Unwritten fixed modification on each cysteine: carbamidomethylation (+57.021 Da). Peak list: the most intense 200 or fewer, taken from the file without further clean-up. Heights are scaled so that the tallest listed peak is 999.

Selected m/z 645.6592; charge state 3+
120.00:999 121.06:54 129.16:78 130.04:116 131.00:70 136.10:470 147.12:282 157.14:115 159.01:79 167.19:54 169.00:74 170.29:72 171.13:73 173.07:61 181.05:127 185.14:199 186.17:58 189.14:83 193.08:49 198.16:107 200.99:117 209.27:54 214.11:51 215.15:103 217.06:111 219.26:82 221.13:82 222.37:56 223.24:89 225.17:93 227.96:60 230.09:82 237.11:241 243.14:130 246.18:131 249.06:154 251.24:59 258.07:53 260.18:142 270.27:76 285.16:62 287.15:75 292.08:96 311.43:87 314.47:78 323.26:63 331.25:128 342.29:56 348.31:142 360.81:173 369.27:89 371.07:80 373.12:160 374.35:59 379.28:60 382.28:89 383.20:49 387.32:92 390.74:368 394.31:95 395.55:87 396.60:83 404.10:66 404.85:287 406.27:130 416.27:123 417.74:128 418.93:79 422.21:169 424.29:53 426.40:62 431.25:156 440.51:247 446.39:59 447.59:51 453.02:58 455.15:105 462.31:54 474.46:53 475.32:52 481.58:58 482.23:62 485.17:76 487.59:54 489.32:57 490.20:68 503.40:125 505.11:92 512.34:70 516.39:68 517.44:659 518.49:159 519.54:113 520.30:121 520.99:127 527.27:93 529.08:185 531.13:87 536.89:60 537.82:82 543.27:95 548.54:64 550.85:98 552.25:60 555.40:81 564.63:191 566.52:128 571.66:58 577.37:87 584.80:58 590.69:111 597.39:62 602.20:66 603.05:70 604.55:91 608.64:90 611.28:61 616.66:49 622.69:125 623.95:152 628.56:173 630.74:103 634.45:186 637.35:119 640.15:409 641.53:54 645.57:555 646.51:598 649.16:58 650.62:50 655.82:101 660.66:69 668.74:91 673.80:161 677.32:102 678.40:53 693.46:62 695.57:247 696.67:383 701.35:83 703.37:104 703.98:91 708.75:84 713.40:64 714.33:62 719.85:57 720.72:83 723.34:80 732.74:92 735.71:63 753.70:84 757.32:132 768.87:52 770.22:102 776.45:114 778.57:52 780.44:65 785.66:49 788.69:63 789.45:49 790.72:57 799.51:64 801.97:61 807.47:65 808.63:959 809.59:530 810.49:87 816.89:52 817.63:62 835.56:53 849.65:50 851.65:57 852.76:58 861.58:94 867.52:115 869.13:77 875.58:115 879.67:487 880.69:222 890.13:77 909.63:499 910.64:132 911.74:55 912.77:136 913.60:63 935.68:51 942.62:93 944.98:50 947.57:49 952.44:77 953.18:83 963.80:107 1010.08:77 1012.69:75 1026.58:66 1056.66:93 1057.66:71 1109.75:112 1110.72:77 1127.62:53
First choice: SAAAHGAELAFTYQGEALK
Chance of being right: 0.99
Modified residues: none | Theoretical neutral mass: 1933.9534 Da | Mass error: +1.2 ppm | Matched intensity: 24% | Protein match: Enoyl-[acyl-carrier-protein] reductase [NADH] (Mchl_4661, B7KQ42) | Protein's organism: Methylorubrum extorquens | Observed mass: 1933.956 Da
Peak assignments: 136.10 (imm. Y) | 348.31 (b8++) | 404.85 (b9++ or y7++) | 440.51 (b10++) | 517.44 (y5) | 518.49 (y5 iso1) | 529.08 (y9++) | 564.63 (y10++ or b12++) | 566.52 (b7) | 628.56 (y6-NH3) | 640.15 (parent-H2O+++) | 695.57 (b8) | 808.63 (y7 or b9) | 879.67 (b10) | 880.69 (b10 iso1) | 909.63 (y8) | 910.64 (y8 iso1) | 1056.66 (y9) | 1057.66 (y9 iso1) | 1109.75 (b12-H2O or y10-H2O)

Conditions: The sample under study is from Methylorubrum extorquens PA1. Sample details: strain: PA1; material: bacterial cells. The digest was prepared with trypsin. Mass spectrometer: Orbitrap Fusion. Fragmentation method: HCD. Fragment masses are of low resolution, good to about 0.5 m/z.